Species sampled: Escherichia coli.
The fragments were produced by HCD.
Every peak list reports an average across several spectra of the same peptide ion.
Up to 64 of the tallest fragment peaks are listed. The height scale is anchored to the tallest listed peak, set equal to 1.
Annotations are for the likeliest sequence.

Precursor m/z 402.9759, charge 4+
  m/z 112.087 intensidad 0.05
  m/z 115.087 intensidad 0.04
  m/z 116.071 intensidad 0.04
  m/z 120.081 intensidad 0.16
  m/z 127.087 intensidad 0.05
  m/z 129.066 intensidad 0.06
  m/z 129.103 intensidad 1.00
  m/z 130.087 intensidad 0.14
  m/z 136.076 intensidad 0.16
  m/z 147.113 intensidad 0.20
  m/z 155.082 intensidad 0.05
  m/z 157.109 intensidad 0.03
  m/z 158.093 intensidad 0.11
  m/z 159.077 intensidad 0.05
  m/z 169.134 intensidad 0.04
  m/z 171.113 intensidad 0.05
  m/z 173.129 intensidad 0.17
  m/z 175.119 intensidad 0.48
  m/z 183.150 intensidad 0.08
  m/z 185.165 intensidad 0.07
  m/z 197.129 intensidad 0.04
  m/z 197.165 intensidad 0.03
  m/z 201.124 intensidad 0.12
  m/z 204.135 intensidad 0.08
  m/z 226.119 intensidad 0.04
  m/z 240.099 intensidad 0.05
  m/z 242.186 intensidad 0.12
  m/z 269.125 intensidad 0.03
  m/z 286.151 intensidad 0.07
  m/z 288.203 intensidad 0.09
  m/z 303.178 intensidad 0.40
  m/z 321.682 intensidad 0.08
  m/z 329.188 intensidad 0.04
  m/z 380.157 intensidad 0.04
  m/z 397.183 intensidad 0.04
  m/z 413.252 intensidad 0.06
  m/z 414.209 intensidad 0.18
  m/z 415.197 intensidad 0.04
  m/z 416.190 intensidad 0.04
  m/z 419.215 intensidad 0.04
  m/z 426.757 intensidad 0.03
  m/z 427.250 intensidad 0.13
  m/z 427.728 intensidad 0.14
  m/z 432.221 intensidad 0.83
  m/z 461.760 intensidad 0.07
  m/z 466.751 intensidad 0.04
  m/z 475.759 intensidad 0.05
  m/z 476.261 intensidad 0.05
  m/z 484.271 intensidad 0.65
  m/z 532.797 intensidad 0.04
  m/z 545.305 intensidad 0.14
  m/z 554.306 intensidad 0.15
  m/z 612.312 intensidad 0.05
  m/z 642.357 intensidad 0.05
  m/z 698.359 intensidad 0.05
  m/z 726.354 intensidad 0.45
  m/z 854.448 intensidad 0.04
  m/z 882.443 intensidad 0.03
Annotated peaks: y1+ +R at 175.12; y2+ +Q at 303.18; y3+ +E at 432.22; y4+ +L at 545.31; y5+ +P at 642.36; y5++ at 321.68; b2+ +LK at 242.19; b6++ at 329.19; b8++ +PV at 427.25; b9++ +N at 484.27; b10++ +P at 532.80; y1-H2O+ at 157.11; y1-NH3+ at 158.09; y2-NH3+ at 286.15; y3-H2O+ at 414.21; y3-NH3+ at 415.20; b9-NH3++ at 475.76; int. PV-CO at 169.13; int. PV at 197.13; int. GDSR at 416.19; imm(R-NH3) at 112.09; b9-NH3++ isotope at 476.26
Peptide: LKGDSRPVNPLEQR (high)
Source protein: Bifunctional protein HldE (hldE, P76658); Organism: Escherichia coli